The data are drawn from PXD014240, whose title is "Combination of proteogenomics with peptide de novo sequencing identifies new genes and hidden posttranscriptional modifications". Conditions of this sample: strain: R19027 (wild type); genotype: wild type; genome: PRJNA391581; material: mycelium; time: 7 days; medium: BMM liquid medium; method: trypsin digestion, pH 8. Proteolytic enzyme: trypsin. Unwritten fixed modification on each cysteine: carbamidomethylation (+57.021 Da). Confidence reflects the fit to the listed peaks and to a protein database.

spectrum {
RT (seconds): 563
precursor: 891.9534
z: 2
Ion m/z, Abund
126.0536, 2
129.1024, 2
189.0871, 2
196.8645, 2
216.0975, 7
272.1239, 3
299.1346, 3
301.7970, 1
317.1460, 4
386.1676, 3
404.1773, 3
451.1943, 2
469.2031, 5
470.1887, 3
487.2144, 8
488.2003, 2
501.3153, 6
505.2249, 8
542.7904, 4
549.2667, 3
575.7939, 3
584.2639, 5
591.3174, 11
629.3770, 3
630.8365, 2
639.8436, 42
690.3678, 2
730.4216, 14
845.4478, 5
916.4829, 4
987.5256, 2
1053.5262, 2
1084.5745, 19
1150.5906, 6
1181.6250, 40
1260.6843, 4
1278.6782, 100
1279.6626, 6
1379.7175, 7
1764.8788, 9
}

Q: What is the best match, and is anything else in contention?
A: TSTNTPPPAADTGAPTRK (confidence 0.99)

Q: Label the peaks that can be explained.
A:
ion	m/z
y1-H2O	129.1024
b2	189.0871
TN internal	216.0975
b3-H2O	272.1239
TNT-H2O internal	299.1346
TNT internal	317.1460
b4-H2O	386.1676
b4	404.1773
b5-H2O	487.2144
b5-NH3	488.2003
y4	501.3153
b5	505.2249
y11 2+	542.7904
PPPAAD internal	549.2667
b6-H2O	584.2639
y12 2+	591.3174
y6	629.3770
y13-H2O 2+	630.8365
y13 2+	639.8436
y14 2+	690.3678
y7	730.4216
y8	845.4478
y9	916.4829
y10	987.5256
y11	1084.5745
y12	1181.6250
y13	1278.6782
y14	1379.7175

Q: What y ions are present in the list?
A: y4, y6, y7, y8, y9, y10, y11, y12, y13 and y14.

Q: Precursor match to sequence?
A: theoretical_mz=891.9527; error=+0.8 ppm.